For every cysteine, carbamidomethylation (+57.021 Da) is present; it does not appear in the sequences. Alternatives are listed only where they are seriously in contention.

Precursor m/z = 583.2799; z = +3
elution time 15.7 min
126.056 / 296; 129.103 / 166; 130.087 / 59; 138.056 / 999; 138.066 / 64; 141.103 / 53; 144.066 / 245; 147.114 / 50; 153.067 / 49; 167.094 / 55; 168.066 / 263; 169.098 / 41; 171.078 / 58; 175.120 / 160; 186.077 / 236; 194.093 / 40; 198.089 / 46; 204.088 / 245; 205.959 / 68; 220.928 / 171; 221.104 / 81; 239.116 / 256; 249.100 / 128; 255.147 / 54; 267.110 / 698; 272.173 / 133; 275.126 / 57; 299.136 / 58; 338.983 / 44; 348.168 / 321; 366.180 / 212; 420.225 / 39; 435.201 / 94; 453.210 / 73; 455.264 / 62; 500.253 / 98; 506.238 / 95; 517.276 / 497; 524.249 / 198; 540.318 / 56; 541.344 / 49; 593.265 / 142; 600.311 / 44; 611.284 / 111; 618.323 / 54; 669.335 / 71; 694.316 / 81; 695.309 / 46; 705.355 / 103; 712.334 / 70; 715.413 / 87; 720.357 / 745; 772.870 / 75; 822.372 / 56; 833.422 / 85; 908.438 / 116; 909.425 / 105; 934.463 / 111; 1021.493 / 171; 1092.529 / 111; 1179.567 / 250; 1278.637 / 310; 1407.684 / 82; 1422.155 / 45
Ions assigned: 138.056 -> ox HexNAc fragment, 141.103 -> PA-CO internal, 144.066 -> ox HexNAc fragment, 168.066 -> ox HexNAc-2H2O, 169.098 -> PA internal, 175.120 -> y_1, 186.077 -> ox HexNAc-H2O, 204.088 -> ox HexNAc, 239.116 -> a_2, 249.100 -> b_2-H2O, 267.110 -> b_2, 348.168 -> b_3-H2O, 366.180 -> b_3, 420.225 -> y_4, 435.201 -> b_4-H2O, 453.210 -> b_4, 500.253 -> y_5-NH3, 506.238 -> b_5-H2O, 517.276 -> y_5, 524.249 -> b_5, 593.265 -> b_6-H2O, 600.311 -> y_6-H2O, 611.284 -> b_6, 618.323 -> y_6, 694.316 -> b_7-H2O, 705.355 -> y_7, 712.334 -> b_7, 772.870 -> Y0²⁺, 822.372 -> b_8-H2O, 833.422 -> y_8, 934.463 -> y_9, 1021.493 -> y_10, 1092.529 -> y_11, 1179.567 -> y_12, 1278.637 -> y_13, 1407.684 -> y_14
Ranking:
1. HEVSASTQSTPASSR and O-linked sugar of composition HexNAc1 (+203.079 Da), position not fixed by the fragments, 90%
Neutral mass: 1746.818 Da

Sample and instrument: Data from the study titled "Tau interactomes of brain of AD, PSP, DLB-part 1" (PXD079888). Sampled organism(s): Homo sapiens. The sample: material: postmortem brain; clinical group: progressive supranuclear palsy; treatment: pull-down with T18 anti-misfolded tau antibody. The peptides result from digestion with trypsin. Precursors were fragmented using HCD; instrument: Q Exactive.